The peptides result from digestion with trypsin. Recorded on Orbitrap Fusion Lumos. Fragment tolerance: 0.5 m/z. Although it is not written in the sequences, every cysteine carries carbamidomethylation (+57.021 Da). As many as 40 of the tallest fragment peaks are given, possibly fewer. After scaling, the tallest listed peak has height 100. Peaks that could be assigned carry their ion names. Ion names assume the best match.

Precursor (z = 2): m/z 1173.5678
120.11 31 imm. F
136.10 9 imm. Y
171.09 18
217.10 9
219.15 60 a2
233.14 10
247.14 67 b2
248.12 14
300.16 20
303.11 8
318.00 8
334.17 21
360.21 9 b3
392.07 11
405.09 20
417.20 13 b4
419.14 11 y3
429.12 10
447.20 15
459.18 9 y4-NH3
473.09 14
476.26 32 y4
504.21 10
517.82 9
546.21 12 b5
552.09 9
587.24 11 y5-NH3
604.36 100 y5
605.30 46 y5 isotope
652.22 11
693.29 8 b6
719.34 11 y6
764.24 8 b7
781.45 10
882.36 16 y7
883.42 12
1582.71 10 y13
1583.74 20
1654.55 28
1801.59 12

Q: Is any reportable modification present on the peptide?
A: No, there is none to report.

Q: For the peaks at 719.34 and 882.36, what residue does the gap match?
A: The residue matching the gap of 163.02 is tyrosine (Y), residue mass 163.06.

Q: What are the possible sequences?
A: VFIGEFAYTYAAMYDKGPFR
Assignment confidence: 0.99